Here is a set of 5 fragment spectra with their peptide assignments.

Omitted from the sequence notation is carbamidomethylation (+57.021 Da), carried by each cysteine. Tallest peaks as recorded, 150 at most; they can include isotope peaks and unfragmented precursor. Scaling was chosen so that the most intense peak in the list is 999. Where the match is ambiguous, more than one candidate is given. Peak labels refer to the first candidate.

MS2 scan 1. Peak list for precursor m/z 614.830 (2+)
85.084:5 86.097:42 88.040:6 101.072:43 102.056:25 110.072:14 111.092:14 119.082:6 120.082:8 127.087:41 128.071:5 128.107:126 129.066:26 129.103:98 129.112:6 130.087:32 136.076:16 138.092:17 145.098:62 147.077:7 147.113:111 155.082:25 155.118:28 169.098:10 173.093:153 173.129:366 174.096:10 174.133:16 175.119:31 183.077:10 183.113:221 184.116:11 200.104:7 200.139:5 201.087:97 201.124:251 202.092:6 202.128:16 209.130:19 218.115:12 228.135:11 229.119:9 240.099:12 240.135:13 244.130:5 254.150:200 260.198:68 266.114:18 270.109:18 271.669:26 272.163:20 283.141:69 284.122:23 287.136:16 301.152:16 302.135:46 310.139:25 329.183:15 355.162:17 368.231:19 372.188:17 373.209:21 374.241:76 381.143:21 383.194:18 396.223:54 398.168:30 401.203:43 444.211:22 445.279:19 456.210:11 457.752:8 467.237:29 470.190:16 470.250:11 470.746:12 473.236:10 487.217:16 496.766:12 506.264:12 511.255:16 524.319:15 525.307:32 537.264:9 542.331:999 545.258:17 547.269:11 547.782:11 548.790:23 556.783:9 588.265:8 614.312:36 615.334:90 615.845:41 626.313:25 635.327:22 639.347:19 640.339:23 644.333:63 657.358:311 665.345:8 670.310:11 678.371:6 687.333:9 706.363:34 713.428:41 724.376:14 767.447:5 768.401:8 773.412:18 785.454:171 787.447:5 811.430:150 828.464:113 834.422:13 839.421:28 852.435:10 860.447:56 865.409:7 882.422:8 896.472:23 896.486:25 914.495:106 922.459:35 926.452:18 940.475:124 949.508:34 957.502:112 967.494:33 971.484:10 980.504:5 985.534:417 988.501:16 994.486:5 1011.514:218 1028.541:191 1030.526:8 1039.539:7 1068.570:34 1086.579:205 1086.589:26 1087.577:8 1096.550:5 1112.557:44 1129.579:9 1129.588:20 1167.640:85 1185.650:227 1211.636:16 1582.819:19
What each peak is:
mz,ion
147.113,y1+ +K
260.198,y2+ +L
374.241,y3+ +N
445.279,y4+ +A
542.331,y5+ +P
271.669,y5++
657.358,y6+ +D
329.183,y6++
828.464,y7+ +K[Carbamyl]
957.502,y8+ +E
1028.541,y9+ +A
1129.588,y10+ +T
201.124,b2+ +VT
272.163,b3+ +A
401.203,b4+ +E
687.333,b6+ +K[Carbamyl]D
129.103,y1-H2O+
130.087,y1-NH3+
525.307,y5-NH3+
639.347,y6-H2O+
811.430,y7-NH3+
940.475,y8-NH3+
470.250,y8-H2O++
470.746,y8-NH3++
1011.514,y9-NH3+
506.264,y9-NH3++
1112.557,y10-NH3+
556.783,y10-NH3++
183.113,b2-H2O+
254.150,b3-H2O+
383.194,b4-H2O+
670.310,b6-NH3+
173.129,a2+
373.209,a4+
145.098,int TA-CO
155.082,int TA-H2O
169.098,int PA
173.093,int TA
183.077,int AE-H2O
200.139,int NL-CO
201.087,int AE
228.135,int NL
283.141,int PAN
287.136,int K[Carbamyl]D
301.152,int EK[Carbamyl]
302.135,int TAE
372.188,int AEK[Carbamyl]
396.223,int PANL
398.168,int DPAN
473.236,int TAEK[Carbamyl]
487.217,int AEK[Carbamyl]D
86.097,imm(L/I)
88.040,imm(D)
102.056,imm(E)
174.096,int TA 13C
174.133,a2+ 13C
184.116,b2-H2O+ 13C
202.092,int AE 13C
202.128,b2+ 13C
Putative IDs:
1. VTAEK[Carbamyl]DPANLK (90%)
Bonds covered: 10 of 10 | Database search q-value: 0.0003 | Observed mass: 1227.645 Da

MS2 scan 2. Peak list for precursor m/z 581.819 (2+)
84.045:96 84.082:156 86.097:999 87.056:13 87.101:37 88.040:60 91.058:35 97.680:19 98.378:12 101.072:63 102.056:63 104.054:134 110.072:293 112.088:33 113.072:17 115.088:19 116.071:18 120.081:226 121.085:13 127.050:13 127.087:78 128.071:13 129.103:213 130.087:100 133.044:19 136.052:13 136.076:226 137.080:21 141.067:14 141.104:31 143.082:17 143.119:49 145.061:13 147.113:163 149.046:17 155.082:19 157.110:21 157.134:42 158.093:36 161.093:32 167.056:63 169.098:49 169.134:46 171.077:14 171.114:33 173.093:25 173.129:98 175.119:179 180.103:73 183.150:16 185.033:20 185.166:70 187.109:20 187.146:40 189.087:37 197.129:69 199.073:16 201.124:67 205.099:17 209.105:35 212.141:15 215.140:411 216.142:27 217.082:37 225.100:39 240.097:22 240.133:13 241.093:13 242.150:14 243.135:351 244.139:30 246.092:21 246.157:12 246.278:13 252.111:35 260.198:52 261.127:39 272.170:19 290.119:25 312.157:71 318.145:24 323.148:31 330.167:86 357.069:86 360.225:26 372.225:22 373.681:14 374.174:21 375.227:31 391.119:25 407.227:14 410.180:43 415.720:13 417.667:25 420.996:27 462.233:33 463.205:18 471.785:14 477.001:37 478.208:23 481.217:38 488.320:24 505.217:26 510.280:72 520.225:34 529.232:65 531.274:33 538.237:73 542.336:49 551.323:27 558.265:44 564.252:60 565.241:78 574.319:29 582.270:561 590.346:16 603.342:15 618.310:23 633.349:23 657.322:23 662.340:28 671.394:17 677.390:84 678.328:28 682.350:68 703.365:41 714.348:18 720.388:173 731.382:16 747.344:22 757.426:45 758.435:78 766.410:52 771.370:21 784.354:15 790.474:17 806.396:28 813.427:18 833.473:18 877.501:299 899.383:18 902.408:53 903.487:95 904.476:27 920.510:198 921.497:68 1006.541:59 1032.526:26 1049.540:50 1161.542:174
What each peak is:
mz,ion
147.113,y1+ +K
260.198,y2+ +I
375.227,y3+ +D
720.388,y6+ +SSK[Carbamyl]
833.473,y7+ +I
920.510,y8+ +S
1049.540,y9+ +E
243.135,b2+ +IE
330.167,b3+ +S
129.103,y1-H2O+
130.087,y1-NH3+
703.365,y6-NH3+
903.487,y8-NH3+
1032.526,y9-NH3+
312.157,b3-H2O+
215.140,a2+
84.045,imm(E-H2O)
84.082,imm(K-NH3)
86.097,imm(L/I)
88.040,imm(D)
102.056,imm(E)
87.101,imm(L/I) 13C
216.142,a2+ 13C
244.139,b2+ 13C
Putative IDs:
1. IESISSK[Carbamyl]DIK (90%)
Bonds covered: 7 of 9 | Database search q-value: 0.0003 | Taxon: Enterobacter cloacae | Observed mass: 1161.623 Da

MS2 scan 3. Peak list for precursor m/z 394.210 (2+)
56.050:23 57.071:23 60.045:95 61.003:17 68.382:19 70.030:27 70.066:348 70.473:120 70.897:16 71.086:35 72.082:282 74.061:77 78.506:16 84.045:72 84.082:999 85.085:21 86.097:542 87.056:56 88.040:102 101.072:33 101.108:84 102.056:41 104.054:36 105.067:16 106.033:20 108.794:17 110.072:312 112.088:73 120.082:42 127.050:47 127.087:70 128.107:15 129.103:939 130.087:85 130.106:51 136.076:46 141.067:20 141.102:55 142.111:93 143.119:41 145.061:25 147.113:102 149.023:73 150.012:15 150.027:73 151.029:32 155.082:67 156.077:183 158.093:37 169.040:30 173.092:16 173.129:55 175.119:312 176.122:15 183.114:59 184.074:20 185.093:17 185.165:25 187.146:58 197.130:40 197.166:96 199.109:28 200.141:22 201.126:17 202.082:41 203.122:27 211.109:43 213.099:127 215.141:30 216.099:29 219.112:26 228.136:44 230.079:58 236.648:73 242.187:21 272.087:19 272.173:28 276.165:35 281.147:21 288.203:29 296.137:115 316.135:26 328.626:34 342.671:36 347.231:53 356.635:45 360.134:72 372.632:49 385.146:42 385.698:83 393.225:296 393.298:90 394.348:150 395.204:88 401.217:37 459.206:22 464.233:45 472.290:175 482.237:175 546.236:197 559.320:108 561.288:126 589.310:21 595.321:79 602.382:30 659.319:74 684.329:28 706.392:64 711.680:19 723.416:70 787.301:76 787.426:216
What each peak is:
mz,ion
156.077,y1+ +H
213.099,y2+ +G
360.134,y3+ +M[Oxidation]
459.206,y4+ +V
546.236,y5+ +S
659.319,y6+ +I
242.187,b2+ +KI
296.137,y3-CH4SO+
395.204,y4-CH4SO+
482.237,y5-CH4SO+
595.321,y6-CH4SO+
101.108,a1+
385.698,precursor-NH3++
60.045,imm(S)
72.082,imm(V)
84.082,imm(K-NH3)
86.097,imm(L/I)
104.054,imm(M)
110.072,imm(H)
85.085,imm(K-NH3) 13C
Putative IDs:
1. KISVM[Oxidation]GH (90%)
Bonds covered: 6 of 6 | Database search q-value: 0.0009 | Taxon: Enterobacter cloacae | Observed mass: 786.405 Da | Specificity: one end was not made by the enzyme

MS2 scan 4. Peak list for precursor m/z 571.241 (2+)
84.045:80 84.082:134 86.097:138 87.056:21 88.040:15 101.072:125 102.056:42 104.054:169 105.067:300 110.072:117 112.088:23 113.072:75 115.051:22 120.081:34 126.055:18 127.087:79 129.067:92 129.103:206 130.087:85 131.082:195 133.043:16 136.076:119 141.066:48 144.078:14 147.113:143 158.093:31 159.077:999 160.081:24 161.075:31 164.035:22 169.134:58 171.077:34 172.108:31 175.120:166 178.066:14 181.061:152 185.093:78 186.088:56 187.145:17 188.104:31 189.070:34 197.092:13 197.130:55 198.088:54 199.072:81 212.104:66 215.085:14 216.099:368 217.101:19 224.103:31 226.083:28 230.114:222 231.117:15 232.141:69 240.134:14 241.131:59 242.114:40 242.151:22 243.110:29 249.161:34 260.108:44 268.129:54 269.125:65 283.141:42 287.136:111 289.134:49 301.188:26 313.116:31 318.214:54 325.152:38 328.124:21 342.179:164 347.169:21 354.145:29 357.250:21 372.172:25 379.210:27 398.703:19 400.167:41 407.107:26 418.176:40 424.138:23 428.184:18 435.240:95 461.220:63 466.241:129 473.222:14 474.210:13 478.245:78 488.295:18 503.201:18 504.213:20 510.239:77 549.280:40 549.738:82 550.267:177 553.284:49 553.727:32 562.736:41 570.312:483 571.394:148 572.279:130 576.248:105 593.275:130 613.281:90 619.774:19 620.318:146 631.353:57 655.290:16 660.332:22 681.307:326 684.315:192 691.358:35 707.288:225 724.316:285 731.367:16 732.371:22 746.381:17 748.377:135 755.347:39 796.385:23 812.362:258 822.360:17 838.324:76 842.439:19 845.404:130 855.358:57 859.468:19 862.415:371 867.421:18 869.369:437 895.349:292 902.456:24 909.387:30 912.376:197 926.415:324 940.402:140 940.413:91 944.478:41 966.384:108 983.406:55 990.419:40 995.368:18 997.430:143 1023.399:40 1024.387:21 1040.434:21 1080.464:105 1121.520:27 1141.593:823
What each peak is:
mz,ion
147.113,y1+ +K
318.214,y2+ +K[Carbamyl]
478.245,y3+ +C
593.275,y4+ +D
724.316,y5+ +M
855.358,y6+ +M
428.184,y6++
912.376,y7+ +G
983.406,y8+ +A
1040.434,y9+ +G
159.077,b2+ +TG
230.114,b3+ +A
287.136,b4+ +G
418.176,b5+ +M
995.368,b9+
129.103,y1-H2O+
130.087,y1-NH3+
301.188,y2-NH3+
461.220,y3-NH3+
576.248,y4-NH3+
707.288,y5-NH3+
354.145,y5-NH3++
838.324,y6-NH3+
895.349,y7-NH3+
966.384,y8-NH3+
1023.399,y9-NH3+
141.066,b2-H2O+
212.104,b3-H2O+
269.125,b4-H2O+
400.167,b5-H2O+
131.082,a2+
562.736,precursor-NH3++
186.088,int GAG
260.108,int AGM
407.107,int MDC
84.082,imm(K-NH3)
88.040,imm(D)
104.054,imm(M)
133.043,imm(C(cam))
160.081,b2+ 13C
231.117,b3+ 13C
Putative IDs:
1. TGAGMMDCK[Carbamyl]K (90%)
Bonds covered: 9 of 9 | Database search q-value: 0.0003 | Taxon: Enterobacter cloacae | Observed mass: 1140.467 Da

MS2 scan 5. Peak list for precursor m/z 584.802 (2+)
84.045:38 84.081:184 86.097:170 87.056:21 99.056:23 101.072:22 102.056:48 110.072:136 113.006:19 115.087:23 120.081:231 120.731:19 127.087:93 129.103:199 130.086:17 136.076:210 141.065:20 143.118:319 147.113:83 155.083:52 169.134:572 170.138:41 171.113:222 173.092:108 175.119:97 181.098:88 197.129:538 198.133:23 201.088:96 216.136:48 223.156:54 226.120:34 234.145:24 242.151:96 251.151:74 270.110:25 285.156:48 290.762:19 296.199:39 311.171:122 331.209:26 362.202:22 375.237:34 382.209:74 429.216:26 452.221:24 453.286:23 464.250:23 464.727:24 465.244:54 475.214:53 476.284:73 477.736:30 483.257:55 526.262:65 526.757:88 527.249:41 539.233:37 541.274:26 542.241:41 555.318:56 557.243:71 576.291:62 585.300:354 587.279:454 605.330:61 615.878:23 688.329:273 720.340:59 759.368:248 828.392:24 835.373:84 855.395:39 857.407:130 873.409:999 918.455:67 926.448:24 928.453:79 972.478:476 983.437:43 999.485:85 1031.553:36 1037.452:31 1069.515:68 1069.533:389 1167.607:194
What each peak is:
mz,ion
175.119,y1+ +R
587.279,y5+
688.329,y6+ +T
759.368,y7+ +A
873.409,y8+ +N
972.478,y9+ +V
1069.533,y10+ +P
197.129,b2+ +VP
296.199,b3+ +V
855.395,y8-H2O+
477.736,y9-H2O++
526.262,y10-H2O++
526.757,y10-NH3++
464.250,b5-NH3+
169.134,a2+
576.291,precursor-NH3++
155.083,int AT-H2O
173.092,int AT
285.156,int VNA
311.171,int PVN
382.209,int PVNA
483.257,int PVNAT
84.045,imm(E-H2O)
87.056,imm(N)
102.056,imm(E)
170.138,a2+ 13C
198.133,b2+ 13C
Putative IDs:
1. VPVNATPES[Formyl]AR (85%)
2. none of these (15%)
Bonds covered: 7 of 10 | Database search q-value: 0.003 | Observed mass: 1167.589 Da

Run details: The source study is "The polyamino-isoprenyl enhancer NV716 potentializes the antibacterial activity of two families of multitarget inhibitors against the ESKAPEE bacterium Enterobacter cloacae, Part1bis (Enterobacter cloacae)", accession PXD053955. The sample was obtained from Enterobacter cloacae. The proteins were cleaved with trypsin. These spectra were measured on Q Exactive Plus. Fragments with a clear isotope pattern were recalculated as singly charged ions.